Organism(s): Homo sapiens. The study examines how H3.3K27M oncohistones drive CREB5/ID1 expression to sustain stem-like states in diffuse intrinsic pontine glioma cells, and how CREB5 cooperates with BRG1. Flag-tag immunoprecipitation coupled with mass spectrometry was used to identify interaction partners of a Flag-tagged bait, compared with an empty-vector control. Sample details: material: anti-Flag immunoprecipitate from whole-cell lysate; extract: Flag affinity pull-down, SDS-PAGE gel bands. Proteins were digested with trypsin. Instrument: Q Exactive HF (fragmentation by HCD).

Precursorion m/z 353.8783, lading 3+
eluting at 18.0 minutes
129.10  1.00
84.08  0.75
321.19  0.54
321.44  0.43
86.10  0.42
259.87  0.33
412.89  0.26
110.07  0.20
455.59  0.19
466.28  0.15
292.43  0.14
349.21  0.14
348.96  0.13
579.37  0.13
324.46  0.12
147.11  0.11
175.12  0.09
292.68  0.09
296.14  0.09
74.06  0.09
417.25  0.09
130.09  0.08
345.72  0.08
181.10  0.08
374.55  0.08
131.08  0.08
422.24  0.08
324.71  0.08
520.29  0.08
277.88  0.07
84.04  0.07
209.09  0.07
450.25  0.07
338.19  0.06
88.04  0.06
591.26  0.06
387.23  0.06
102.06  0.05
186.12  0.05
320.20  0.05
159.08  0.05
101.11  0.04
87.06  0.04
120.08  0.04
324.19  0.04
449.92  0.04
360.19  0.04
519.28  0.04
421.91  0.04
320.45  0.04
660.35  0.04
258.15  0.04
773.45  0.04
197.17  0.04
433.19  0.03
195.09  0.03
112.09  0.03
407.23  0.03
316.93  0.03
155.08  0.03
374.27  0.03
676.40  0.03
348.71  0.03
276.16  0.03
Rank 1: SAKPSTNVKK (prob. 0.90)
Monoisotopic mass: 1058.6084 Da; Taxon: Homo sapiens; Neutral mass: 1058.613 Da
Explained peaks:
  147.11 y1
  74.06 y1++
  374.27 y3
  676.40 y6
  773.45 y7
  387.23 y7++
  159.08 b2
  129.10 y1-H2O
  130.09 y1-NH3
  131.08 a2
  84.08 imm K-NH3
  87.06 imm N
  101.11 imm K